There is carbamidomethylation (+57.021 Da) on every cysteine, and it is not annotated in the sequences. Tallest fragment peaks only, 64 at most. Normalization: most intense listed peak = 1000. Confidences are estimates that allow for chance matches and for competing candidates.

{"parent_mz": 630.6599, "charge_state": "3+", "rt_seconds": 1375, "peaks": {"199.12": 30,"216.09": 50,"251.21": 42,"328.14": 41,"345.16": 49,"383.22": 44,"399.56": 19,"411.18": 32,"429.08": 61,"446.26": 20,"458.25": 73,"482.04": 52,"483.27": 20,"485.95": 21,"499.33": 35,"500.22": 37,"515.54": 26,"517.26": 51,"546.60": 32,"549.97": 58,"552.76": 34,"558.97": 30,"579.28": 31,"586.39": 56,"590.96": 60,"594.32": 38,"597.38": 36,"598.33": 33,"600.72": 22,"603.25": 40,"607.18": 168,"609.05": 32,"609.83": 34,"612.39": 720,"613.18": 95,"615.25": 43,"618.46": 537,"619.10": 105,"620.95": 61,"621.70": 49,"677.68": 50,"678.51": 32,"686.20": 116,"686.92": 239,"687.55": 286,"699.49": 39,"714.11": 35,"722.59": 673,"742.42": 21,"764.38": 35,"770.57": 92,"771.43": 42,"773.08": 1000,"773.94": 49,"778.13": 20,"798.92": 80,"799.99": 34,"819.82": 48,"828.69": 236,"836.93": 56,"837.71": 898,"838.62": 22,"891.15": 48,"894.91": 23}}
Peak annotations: {"458.25": "y4", "586.39": "y5", "699.49": "y6", "485.95": "y9(2+)", "549.97": "y10(2+)", "607.18": "y11(2+)", "687.55": "y12(2+)", "722.59": "y13(2+)", "837.71": "y15(2+)", "216.09": "b2", "345.16": "b3", "446.26": "b4", "517.26": "b5", "199.12": "b2-17", "328.14": "b3-17", "500.22": "b5-17"}
Ranking:
#1 TNETACN[+0.9840]QTAVIKPLTK [85%]
#2 TNETACNQ[+0.9840]TAVIKPLTK [10%]
Formula: C79H136N22O29S
Theoretical neutral mass: 1888.9564 Da
Precursor mass error: +0.8 ppm
Intensity explained: 35%
Bond coverage: 10 of 16
From protein: Metabotropic glutamate receptor 1 (Grm1, P97772)
Species: Mus musculus
Order not shown by the fragments: T1-N2, T9-V11, P14-K17

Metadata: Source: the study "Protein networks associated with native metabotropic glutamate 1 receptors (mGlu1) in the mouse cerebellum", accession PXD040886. The material is from Mus musculus. enzyme=trypsin. Instrument: LTQ Orbitrap; fragmentation: CID. Fragment masses are of low resolution, good to about 0.5 m/z.